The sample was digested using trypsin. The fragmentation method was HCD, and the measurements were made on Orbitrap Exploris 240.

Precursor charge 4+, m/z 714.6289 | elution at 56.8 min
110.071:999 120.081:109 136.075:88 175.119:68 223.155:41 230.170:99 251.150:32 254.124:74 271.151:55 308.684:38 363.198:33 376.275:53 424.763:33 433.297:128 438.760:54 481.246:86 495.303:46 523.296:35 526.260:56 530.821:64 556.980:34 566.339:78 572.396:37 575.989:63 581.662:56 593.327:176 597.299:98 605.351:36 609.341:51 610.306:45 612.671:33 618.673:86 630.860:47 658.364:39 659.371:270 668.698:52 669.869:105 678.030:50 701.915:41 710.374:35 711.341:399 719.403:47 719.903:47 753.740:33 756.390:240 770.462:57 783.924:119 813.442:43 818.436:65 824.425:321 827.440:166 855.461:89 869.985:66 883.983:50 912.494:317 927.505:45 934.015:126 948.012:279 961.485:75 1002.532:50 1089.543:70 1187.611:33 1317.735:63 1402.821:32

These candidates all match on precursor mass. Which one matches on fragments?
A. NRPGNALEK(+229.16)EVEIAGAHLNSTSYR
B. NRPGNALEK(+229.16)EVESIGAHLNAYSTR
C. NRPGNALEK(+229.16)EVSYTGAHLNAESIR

Option B. Matched b and y ions by option: 10 for A, 23 for B and 8 for C.

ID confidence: confident, 99%
Peak assignments:
110.071 → Imm-H
136.075 → Imm-Y
175.119 → y1
223.155 → int(HL-CO)
230.170 → whole tag
251.150 → int(HL)
254.124 → b2-NH3
271.151 → b2
363.198 → y3
481.246 → y8++
526.260 → y4
597.299 → y5
605.351 → b9++
610.306 → b6
668.698 → y16+++
669.869 → b10++
678.030 → b17+++
710.374 → precursor-NH3++++
711.341 → y6
719.403 → b11++
719.903 → b11++ M+1
753.740 → b19+++
783.924 → b12++
818.436 → b13-H2O++
824.425 → y7
827.440 → b13++
883.983 → b14++
912.494 → b15++
948.012 → b16++
961.485 → y8
1002.532 → y16++
1089.543 → y10